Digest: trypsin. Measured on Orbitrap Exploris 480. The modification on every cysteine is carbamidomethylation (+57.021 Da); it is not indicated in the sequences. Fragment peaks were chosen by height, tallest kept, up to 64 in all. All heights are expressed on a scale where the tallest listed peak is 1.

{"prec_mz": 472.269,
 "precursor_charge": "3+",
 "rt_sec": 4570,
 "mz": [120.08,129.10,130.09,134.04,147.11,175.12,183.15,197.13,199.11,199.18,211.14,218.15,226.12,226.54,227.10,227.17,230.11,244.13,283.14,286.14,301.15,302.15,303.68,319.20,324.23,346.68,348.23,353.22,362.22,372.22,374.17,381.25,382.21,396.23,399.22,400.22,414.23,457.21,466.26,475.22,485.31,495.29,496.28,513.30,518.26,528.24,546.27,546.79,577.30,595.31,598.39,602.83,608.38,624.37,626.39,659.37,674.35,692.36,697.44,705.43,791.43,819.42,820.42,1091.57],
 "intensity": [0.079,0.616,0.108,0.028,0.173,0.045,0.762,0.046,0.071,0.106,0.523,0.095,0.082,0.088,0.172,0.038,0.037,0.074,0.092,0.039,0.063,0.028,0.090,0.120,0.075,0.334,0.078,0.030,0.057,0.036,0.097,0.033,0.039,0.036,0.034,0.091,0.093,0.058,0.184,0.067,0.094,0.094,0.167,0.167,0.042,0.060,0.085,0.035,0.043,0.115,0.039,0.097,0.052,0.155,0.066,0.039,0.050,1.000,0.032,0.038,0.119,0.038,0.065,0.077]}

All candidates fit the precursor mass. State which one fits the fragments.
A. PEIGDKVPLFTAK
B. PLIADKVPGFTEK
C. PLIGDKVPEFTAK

Result: C, PLIGDKVPEFTAK. How many b and y ions match? 6 for A, 6 for B and 17 for C.

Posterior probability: 0.99
Peak annotations: 147.11 -> y1, 218.15 -> y2, 319.20 -> y3, 466.26 -> y4, 595.31 -> y5, 692.36 -> y6, 346.68 -> y6^2, 791.43 -> y7, 1091.57 -> y10, 602.83 -> y11^2, 659.37 -> y12^2, 211.14 -> b2, 324.23 -> b3, 381.25 -> b4, 496.28 -> b5, 624.37 -> b6, 362.22 -> b7^2, 129.10 -> y1-H2O, 130.09 -> y1-NH3, 577.30 -> y5-H2O, 674.35 -> y6-H2O, 303.68 -> b6-H2O^2, 705.43 -> b7-H2O, 353.22 -> b7-H2O^2, 183.15 -> a2, 197.13 -> int. VP, 199.11 -> int. PE-CO, 199.18 -> int. LI-CO, 227.10 -> int. PE, 227.17 -> int. LI, 244.13 -> int. DK, 286.14 -> int. IGD, 301.15 -> int. GDK, 374.17 -> int. PEF, 399.22 -> int. LIGD, 400.22 -> int. GDKV, 414.23 -> int. IGDK, 475.22 -> int. PEFT, 120.08 -> immonium F